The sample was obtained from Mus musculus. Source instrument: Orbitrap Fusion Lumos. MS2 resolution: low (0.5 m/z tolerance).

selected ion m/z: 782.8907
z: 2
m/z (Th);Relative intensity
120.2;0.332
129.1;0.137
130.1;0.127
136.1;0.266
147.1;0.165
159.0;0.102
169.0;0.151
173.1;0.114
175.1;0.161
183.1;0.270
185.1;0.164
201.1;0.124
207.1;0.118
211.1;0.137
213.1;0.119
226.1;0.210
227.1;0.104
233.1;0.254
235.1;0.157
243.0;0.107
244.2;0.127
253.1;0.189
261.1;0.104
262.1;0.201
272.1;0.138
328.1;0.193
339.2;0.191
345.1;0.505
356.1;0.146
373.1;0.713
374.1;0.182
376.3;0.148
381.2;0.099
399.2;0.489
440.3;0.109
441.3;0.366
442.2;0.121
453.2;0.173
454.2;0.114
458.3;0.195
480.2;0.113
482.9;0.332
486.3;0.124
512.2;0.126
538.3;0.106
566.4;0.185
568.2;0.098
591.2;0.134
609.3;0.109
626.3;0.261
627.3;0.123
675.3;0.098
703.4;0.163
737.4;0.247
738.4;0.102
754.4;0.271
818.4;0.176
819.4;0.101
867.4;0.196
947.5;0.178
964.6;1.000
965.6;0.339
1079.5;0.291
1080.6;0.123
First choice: (-17.03)-QNFIDPLQNLHDK [secure, 99%]
Modifications: ammonia loss on the N-terminus
Theoretical neutral mass: 1563.7682 Da
Precursor error: -0.8 ppm
Explained intensity: 56%
Bonds covered: 11 of 12
Protein: Endophilin-A1 (Sh3gl2, Q62420)
Residues: 137-149
Labelled peaks:
120.2 imm F
129.1 y1-H2O
147.1 y1
226.1 b2
262.1 y2
345.1 a3
356.1 b3-NH3
373.1 b3
374.1 b3 isotope
381.2 y3-H2O
399.2 y3
458.3 a4
482.9 y8++
486.3 b4
512.2 y4
609.3 y5-NH3
626.3 y5
627.3 y5 isotope
737.4 y6-NH3
738.4 y6-NH3 isotope
754.4 y6
867.4 y7
947.5 y8-NH3
964.6 y8
965.6 y8 isotope
1079.5 y9
1080.6 y9 isotope